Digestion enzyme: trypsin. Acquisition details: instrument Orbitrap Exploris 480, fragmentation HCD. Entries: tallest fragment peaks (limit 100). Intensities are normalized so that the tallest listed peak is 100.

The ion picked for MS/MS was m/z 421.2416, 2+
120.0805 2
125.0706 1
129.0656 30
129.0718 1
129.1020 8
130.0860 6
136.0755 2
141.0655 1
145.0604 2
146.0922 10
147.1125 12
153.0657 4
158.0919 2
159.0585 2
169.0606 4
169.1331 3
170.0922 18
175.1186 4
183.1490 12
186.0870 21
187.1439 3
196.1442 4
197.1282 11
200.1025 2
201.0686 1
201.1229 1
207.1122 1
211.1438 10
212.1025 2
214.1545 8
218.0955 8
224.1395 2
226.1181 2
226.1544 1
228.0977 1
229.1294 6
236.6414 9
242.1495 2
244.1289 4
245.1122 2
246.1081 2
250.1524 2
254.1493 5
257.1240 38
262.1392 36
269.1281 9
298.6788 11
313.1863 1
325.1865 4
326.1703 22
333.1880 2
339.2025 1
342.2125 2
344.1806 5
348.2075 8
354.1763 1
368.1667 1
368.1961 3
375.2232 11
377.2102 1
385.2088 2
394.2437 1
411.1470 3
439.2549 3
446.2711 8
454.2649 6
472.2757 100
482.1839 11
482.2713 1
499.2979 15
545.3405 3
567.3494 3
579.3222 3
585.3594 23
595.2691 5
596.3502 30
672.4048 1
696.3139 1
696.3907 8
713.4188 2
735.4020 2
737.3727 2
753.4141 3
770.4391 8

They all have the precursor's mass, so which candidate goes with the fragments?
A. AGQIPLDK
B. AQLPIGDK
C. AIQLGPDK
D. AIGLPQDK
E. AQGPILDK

A (AGQIPLDK). The number of matched b and y ions is 10 for A, 5 for B, 4 for C, 5 for D and 8 for E.

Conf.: confident, 99%
Peak identities:
472.2757  y(4)
257.1240  b(3)
262.1392  y(2)
129.0656  b(2)
585.3594  y(5)
326.1703  int(PLD)
186.0870  int(GQ)
183.1490  int(IP-CO)
147.1125  y(1)
375.2232  y(3)
211.1438  int(IP)
236.6414  y(4)++
770.4391  y(7)
214.1545  int(QI-CO)
348.2075  y(6)-H2O++
696.3907  y(6)-NH3
129.1020  y(1)-H2O
229.1294  a(3)
130.0860  y(1)-NH3
454.2649  y(4)-H2O
244.1289  y(2)-H2O
439.2549  int(IPLD)
753.4141  y(7)-NH3
567.3494  y(5)-H2O
158.0919  int(GQ-CO)
242.1495  int(QI)
245.1122  y(2)-NH3
713.4188  y(6)
377.2102  y(7)-NH3++
339.2025  int(QIP)